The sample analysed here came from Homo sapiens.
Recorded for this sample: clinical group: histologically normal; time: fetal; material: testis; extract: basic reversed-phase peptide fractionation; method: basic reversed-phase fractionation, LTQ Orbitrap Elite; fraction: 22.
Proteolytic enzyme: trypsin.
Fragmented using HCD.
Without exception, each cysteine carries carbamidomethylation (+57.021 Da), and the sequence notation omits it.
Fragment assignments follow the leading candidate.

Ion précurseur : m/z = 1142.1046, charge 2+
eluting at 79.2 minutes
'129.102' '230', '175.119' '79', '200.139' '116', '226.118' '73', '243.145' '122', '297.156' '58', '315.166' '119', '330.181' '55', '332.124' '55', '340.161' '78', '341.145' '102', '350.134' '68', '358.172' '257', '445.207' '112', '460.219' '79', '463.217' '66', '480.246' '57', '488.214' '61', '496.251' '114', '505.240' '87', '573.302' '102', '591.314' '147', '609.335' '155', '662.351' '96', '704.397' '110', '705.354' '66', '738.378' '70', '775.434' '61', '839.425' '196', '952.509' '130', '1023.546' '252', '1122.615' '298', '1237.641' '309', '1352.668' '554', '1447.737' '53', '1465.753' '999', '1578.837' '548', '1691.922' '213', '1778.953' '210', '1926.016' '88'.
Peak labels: 175.119 is y1 | 496.251 is y4 | 609.335 is y5 | 738.378 is y6 | 839.425 is y7 | 952.509 is y8 | 1023.546 is y9 | 1122.615 is y10 | 1237.641 is y11 | 1352.668 is y12 | 1465.753 is y13 | 1578.837 is y14 | 1691.922 is y15 | 1778.953 is y16 | 1926.016 is y17 | 243.145 is b2 | 358.172 is b3 | 505.240 is b4 | 705.354 is b6 | 1447.737 is y13-H2O | 226.118 is b2-NH3 | 340.161 is b3-H2O | 341.145 is b3-NH3 | 488.214 is b4-NH3 | 330.181 is a3 | 332.124 is internal-DFS-H2O | 350.134 is internal-DFS | 463.217 is internal-DFSL
Best candidate: (+43.01)-AKDFSLILDDVAITELSFSR
Probability correct: 99%
Could also be: none close
Modified residues: carbamylation on the N-terminus
Molecular formula: C102H163N25O34
Error: +6.7 ppm
Bond coverage: 16 of 19
Protein: Prohibitin-2 (PHB2, Q99623)
Position in protein: 172-191
Species: Homo sapiens
Neutral mass: 2282.195 Da